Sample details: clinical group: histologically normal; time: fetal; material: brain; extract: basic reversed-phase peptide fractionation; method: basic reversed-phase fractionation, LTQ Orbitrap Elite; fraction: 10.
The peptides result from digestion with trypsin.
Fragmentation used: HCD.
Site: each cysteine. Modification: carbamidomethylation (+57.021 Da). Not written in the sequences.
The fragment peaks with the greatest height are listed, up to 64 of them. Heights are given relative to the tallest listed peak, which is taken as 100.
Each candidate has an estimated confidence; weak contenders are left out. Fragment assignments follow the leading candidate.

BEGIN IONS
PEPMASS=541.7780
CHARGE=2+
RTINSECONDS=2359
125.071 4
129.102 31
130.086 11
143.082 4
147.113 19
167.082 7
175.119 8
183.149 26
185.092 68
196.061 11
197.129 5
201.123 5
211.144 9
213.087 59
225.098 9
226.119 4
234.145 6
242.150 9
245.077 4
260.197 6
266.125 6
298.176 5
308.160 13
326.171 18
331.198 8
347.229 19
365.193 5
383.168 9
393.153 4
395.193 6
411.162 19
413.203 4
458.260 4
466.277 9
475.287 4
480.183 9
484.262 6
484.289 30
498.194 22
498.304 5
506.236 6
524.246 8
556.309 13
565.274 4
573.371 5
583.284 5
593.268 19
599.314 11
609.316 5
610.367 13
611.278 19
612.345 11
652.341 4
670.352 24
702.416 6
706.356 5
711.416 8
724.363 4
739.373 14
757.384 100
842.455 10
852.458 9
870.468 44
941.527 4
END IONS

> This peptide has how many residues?
Residues: 10.

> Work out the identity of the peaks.
y1 +K at 147.11 | y2 +L at 260.20 | y3 +S at 347.23 | y4 +H at 484.29 | y5 +N(+0.98) at 599.31 | y6 +A at 670.35 | y7 +S at 757.38 | y8 +L at 870.47 | y9++ +P at 484.26 | b2 +DP at 213.09 | b3 +L at 326.17 | b4 +S at 413.20 | y1-H2O at 129.10 | y1-NH3 at 130.09 | y4-H2O at 466.28 | y6-H2O at 652.34 | y7-H2O at 739.37 | y8-H2O at 852.46 | b3-H2O at 308.16 | b4-H2O at 395.19 | a2 at 185.09 | a3 at 298.18 | int. PL-CO at 183.15 | int. LS at 201.12 | int. PL at 211.14 | int. HS at 225.10 | int. SAN(+0.98)H at 411.16

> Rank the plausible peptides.
DPLSAN(+0.98)HSLK, secure

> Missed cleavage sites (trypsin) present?
The peptide contains none.